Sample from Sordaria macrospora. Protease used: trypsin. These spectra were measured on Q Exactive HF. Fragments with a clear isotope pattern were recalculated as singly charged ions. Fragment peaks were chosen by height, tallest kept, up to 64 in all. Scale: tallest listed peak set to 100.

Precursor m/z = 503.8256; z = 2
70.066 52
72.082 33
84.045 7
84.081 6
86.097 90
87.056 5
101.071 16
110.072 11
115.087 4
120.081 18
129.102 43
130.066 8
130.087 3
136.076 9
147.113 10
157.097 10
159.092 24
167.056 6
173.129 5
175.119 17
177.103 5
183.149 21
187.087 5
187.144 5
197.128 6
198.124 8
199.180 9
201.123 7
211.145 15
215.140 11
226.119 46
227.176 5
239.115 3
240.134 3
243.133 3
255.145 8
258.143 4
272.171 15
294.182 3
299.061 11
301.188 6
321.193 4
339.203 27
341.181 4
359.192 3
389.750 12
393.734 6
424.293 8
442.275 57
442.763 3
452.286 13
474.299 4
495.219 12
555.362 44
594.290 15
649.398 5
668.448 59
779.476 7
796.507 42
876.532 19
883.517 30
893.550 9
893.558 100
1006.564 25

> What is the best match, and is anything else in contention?
LPQLIGIPR, 0.99

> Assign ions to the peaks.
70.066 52 immonium P
72.082 33 none
84.045 7 immonium Q-NH3
84.081 6 none
86.097 90 immonium L/I
87.056 5 none
101.071 16 immonium Q
110.072 11 none
115.087 4 none
120.081 18 none
129.102 43 none
130.066 8 none
130.087 3 none
136.076 9 none
147.113 10 none
157.097 10 none
159.092 24 none
167.056 6 none
173.129 5 none
175.119 17 y1
177.103 5 none
183.149 21 a2
187.087 5 none
187.144 5 none
197.128 6 none
198.124 8 int. PQ-CO
199.180 9 int. LI-CO
201.123 7 none
211.145 15 b2
215.140 11 none
226.119 46 int. PQ
227.176 5 int. LI
239.115 3 none
240.134 3 none
243.133 3 none
255.145 8 y2-NH3
258.143 4 none
272.171 15 y2
294.182 3 none
299.061 11 none
301.188 6 none
321.193 4 b3-H2O
339.203 27 b3
341.181 4 none
359.192 3 none
389.750 12 none
393.734 6 none
424.293 8 a4
442.275 57 y4
442.763 3 none
452.286 13 b4
474.299 4 none
495.219 12 none
555.362 44 y5
594.290 15 none
649.398 5 none
668.448 59 y6
779.476 7 y7-NH3
796.507 42 y7
876.532 19 y8-NH3
883.517 30 none
893.550 9 none
893.558 100 y8
1006.564 25 none

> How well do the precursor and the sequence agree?
The calculated m/z comes out at 503.8240, for an error of +3.1 ppm.

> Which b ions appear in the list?
b2, b3 and b4.

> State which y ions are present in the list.
y1, y2, y4, y5, y6, y7 and y8.